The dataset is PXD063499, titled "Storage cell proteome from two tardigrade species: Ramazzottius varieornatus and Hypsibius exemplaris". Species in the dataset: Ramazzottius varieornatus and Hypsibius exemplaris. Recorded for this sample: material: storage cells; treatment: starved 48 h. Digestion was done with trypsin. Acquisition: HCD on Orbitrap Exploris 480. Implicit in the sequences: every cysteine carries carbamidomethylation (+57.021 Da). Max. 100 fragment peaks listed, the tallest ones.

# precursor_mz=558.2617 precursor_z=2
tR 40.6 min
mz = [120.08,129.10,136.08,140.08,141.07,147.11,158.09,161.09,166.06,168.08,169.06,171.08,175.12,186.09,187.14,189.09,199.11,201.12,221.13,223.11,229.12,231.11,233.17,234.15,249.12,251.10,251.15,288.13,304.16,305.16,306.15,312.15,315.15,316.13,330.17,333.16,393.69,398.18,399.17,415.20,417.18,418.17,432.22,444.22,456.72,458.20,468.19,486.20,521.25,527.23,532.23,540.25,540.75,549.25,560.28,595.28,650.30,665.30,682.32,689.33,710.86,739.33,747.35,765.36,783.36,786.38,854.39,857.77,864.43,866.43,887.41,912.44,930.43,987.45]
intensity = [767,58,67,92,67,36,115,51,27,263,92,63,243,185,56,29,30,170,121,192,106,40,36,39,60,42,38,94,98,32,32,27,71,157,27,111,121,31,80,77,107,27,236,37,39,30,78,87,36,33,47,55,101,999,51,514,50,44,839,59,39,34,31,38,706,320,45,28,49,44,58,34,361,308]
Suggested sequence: QGFTSYQER (firm)
PTMs: none
Molecular formula: C48H70N14O17
Calculated mass: 1114.5043 Da
Mass error: +4.0 ppm
Intensity explained: 74%
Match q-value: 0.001
Source protein: Catalase (RvY_15726-1, A0A1D1VXF6)
Residues: 471-479
Protein's organism: Ramazzottius varieornatus
Observed mass: 1114.509 Da
Residues whose order the peaks leave open: none
Identified fragments:
m/z 120.08: F immonium
m/z 136.08: Y immonium
m/z 158.09: a2
m/z 161.09: TS-CO internal
m/z 168.08: b2-H2O
m/z 169.06: b2-NH3
m/z 171.08: TS-H2O internal
m/z 175.12: y1
m/z 186.09: b2
m/z 189.09: TS internal
m/z 221.13: FT-CO internal
m/z 223.11: SY-CO internal
m/z 231.11: FT-H2O internal
m/z 249.12: FT internal
m/z 251.10: SY internal
m/z 304.16: y2
m/z 305.16: a3
m/z 315.15: b3-H2O
m/z 316.13: b3-NH3
m/z 333.16: b3
m/z 415.20: y3-NH3
m/z 417.18: b4-NH3
m/z 432.22: y3
m/z 456.72: y7-H2O²⁺
m/z 549.25: precursor-H2O²⁺
m/z 595.28: y4
m/z 665.30: y5-NH3
m/z 682.32: y5
m/z 765.36: y6-H2O
m/z 783.36: y6
m/z 930.43: y7
m/z 987.45: y8